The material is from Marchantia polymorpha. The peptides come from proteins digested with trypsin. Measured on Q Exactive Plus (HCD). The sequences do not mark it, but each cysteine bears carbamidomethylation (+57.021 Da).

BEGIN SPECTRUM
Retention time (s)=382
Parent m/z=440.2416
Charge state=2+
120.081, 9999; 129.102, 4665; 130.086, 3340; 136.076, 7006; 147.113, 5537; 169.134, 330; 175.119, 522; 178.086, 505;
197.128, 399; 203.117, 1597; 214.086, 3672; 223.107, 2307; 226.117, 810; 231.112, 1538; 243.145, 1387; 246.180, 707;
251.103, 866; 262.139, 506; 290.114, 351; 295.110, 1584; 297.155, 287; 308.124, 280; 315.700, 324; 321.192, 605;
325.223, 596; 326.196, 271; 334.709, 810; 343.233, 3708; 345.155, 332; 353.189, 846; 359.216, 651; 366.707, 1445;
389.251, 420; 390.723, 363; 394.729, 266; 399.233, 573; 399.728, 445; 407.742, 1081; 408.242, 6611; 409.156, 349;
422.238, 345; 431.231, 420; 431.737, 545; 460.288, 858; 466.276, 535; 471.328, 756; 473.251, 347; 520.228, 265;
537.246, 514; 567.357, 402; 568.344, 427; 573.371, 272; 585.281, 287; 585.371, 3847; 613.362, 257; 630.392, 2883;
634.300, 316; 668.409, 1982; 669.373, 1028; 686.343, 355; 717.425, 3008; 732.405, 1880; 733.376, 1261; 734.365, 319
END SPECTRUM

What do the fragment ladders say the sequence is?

With a charge of 2+, the precursor at m/z 440.2416 amounts to 878.469 Da as a neutral molecule.

The y-ion series, read from the C-terminus, with a start of 19.018 (water plus a proton):
y1 147.113: +128.095 = K
y2 246.180: +99.067 = V
y3 343.233: +97.053 = P
y4 471.328: +128.095 = K
y5 585.371: +114.043 = N
y6 732.405: +147.034 = M(+15.99)
Delta mass, final y ion to intact peptide (MH+): 147.07 = F

b ladder as read from the N-terminus, with a proton (1.007) as the base:
b2 295.110: +294.103 = tentatively F + M(+15.99), or M + Y, order unknown
b3 409.156: +114.046 = N
b4 537.246: +128.090 = K
b5 634.300: +97.054 = P
b6 733.376: +99.076 = V
From the final b ion to the full peptide (MH+, water subtracted): 128.09 = K

The matched peptide is FM[+15.9949]NKPVK, calculated mass 878.468 Da.

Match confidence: 0.99
Fragment matches: 147.113 = y1 | 246.180 = y2 | 343.233 = y3 | 471.328 = y4 | 585.371 = y5 | 732.405 = y6 | 366.707 = y6²⁺ | 295.110 = b2 | 409.156 = b3 | 537.246 = b4 | 634.300 = b5 | 733.376 = b6 | 129.102 = y1-H2O | 130.086 = y1-NH3 | 325.223 = y3-H2O | 568.344 = y5-NH3 | 668.409 = y6-CH4SO | 334.709 = y6-CH4SO²⁺ | 231.112 = b2-CH4SO | 345.155 = b3-CH4SO | 473.251 = b4-CH4SO | 669.373 = b6-CH4SO | 408.242 = prec-CH4SO²⁺ | 431.231 = prec-H2O²⁺ | 169.134 = PV-CO internal | 197.128 = PV internal | 243.145 = NK internal | 120.081 = immonium F